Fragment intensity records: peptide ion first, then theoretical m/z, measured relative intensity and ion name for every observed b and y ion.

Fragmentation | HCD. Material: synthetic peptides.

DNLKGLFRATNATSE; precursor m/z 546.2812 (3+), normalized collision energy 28
148.060 / 709 y1
230.077 / 330 b2
235.092 / 999 y2
336.140 / 40 y3
343.161 / 100 b3
471.256 / 10 b4
472.769 / 20 b8++
508.288 / 20 b9++
528.278 / 90 b5
558.812 / 50 b10++
615.833 / 290 b11++
641.362 / 20 b6
651.352 / 410 b12++
701.875 / 460 b13++
745.392 / 160 b14++
1015.568 / 10 b9

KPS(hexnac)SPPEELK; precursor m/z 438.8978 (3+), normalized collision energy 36
147.113 / 440 y1
226.155 / 270 b2
260.197 / 300 y2
356.697 / 40 y6++
389.239 / 50 y3
400.213 / 110 y7++
615.335 / 230 y5
712.388 / 999 y6
799.420 / 330 y7

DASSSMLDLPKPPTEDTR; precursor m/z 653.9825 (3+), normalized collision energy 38
175.119 / 100 y1
187.071 / 420 b2
274.103 / 70 b3
276.167 / 889 y2
359.672 / 60 y6++
391.194 / 60 y3
408.198 / 370 y7++
520.772 / 20 y9++
577.314 / 40 y10++
621.284 / 50 y5
634.828 / 30 y11++
691.370 / 30 y12++
718.337 / 200 y6
800.406 / 20 y14++
815.389 / 999 y7
843.922 / 10 y15++
887.438 / 20 y16++
943.484 / 100 y8
1040.537 / 779 y9
1153.621 / 80 y10
1268.648 / 90 y11

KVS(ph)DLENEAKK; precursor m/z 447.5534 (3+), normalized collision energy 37
147.113 / 654 y1
173.626 / 69 y3++
228.171 / 689 b2
275.208 / 689 y2
295.169 / 69 y5++
346.245 / 861 y3
416.232 / 34 y7++
475.287 / 551 y4
510.196 / 999 b4
589.330 / 723 y5
623.280 / 207 b5
718.373 / 276 y6
752.323 / 103 b6
831.457 / 34 y7

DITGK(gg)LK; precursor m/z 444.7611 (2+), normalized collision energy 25
147.113 / 20 y1
229.118 / 220 b2
260.197 / 20 y2
330.166 / 30 b3
330.706 / 100 y5++
387.248 / 20 y6++
502.335 / 30 y3
559.356 / 210 y4
660.404 / 999 y5

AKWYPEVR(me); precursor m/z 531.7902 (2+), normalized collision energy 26
189.135 / 20 y1
200.139 / 410 b2
288.203 / 120 y2
386.219 / 180 b3
417.246 / 10 y3
432.224 / 20 y6++
496.272 / 150 y7++
514.298 / 539 y4
549.282 / 130 b4
677.362 / 440 y5
775.377 / 30 b6
863.441 / 999 y6